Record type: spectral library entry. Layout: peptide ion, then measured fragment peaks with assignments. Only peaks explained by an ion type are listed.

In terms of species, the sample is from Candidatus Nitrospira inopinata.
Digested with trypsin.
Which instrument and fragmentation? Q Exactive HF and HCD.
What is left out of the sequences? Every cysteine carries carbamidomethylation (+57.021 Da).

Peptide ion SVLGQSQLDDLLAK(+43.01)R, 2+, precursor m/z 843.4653
159.1132	86	a2
171.1133	20	int. LG
175.1195	61	y1
186.0878	24	int. GQ
187.1082	100	b2
216.0985	18	int. QS
270.1818	12	int. VLG
273.1199	13	int. GQS
282.1819	11	b3-H2O
299.1721	41	int. LGQ
300.1925	29	b3
346.2205	27	y2
357.2135	10	b4
386.2043	15	int. LGQS
400.2313	15	y3-NH3
417.2579	56	y3
530.3423	35	y4
626.3989	11	y5-NH3
643.4264	35	y5
656.3564	9	y11-H2O 2+
741.4271	14	y6-NH3
758.4538	29	y6
856.4534	25	y7-NH3
873.4806	52	y7
969.5388	26	y8-NH3
986.5650	42	y8
1097.5978	21	y9-NH3
1114.6240	19	y9
1184.6302	45	y10-NH3
1201.6569	53	y10
1312.6891	10	y11-NH3
1369.7112	26	y12-NH3
1386.7379	24	y12
ID confidence: 90%